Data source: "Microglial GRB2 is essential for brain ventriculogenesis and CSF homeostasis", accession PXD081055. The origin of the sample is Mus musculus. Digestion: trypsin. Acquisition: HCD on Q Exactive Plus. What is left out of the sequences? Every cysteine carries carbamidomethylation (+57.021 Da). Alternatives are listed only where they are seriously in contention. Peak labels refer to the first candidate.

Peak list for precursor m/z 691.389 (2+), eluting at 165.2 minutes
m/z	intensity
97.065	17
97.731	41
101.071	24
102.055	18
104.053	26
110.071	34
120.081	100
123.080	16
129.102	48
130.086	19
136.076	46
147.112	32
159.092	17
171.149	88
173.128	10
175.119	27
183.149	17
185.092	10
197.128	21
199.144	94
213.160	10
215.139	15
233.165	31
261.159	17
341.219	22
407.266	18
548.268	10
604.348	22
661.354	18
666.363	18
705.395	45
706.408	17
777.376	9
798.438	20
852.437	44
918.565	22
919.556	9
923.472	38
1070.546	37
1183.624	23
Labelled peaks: 147.112 [y1+], 407.266 [y3+], 666.363 [y5+], 852.437 [y6+], 923.472 [y7+], 1070.546 [y8+], 1183.624 [y9+], 199.144 [b2+], 129.102 [y1-H2O+], 130.086 [y1-NH3+], 171.149 [a2+], 213.160 [internal VL], 233.165 [internal LF-CO], 261.159 [internal LF], 101.071 [immonium Q], 104.053 [immonium M], 120.081 [immonium F], 159.092 [immonium W]
Candidates, best first:
1. VVLFAWMQFLK | 0.99
Mods: none
Monoisotopic mass: 1380.7628 Da
Matched intensity: 59%
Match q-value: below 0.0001
Source protein: E3 ubiquitin-protein ligase RNF14 (Rnf14, Q9JI90)
Protein's organism: Mus musculus
Precursor neutral mass: 1380.763 Da
Order not shown by the fragments: M7-Q8, F9-L10